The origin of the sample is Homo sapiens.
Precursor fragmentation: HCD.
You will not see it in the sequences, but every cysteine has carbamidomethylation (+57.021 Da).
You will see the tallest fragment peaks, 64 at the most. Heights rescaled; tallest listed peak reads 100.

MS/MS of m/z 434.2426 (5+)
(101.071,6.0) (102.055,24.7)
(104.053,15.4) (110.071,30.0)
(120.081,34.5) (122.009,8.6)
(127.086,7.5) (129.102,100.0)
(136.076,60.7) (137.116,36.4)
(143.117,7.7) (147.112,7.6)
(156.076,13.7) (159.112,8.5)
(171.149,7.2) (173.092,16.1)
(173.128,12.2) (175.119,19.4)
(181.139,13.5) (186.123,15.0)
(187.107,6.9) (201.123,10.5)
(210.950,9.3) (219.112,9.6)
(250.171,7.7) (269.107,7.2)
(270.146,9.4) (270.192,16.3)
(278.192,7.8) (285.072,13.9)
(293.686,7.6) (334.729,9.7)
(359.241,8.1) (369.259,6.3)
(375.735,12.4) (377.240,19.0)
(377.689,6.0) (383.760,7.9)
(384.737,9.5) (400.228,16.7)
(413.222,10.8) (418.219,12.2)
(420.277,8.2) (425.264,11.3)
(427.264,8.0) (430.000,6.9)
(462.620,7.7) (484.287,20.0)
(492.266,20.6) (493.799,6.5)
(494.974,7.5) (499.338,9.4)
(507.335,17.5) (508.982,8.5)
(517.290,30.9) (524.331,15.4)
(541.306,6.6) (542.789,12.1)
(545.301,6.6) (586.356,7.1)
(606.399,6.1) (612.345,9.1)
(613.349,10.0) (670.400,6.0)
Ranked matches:
1. RIVDGKVVSETN(deam)DTKVLRH: 0.99
Modifications: deamidation on N12; Error: +0.4 ppm; Share of listed intensity explained: 25%; Protein: Keratin, type I cytoskeletal 18 (KRT18, P05783); Precursor neutral mass: 2166.177 Da; Stretches of unproven order: R1-I2, K6-V7, V8-E10, N12-D13, T14-K15, L17-R18
Ions assigned:
* 110.071 = imm H
* 102.055 = imm E
* 492.266 = y8^2+
* 484.287 = b4
* 377.240 = y6^2+
* 270.192 = b2
* 524.331 = y4
* 156.076 = y1
* 375.735 = b7-H2O^2+
* 542.789 = y9^2+
* 425.264 = y3
* 384.737 = b7^2+
* 127.086 = b2-NH3^2+
* 541.306 = b5
* 369.259 = b3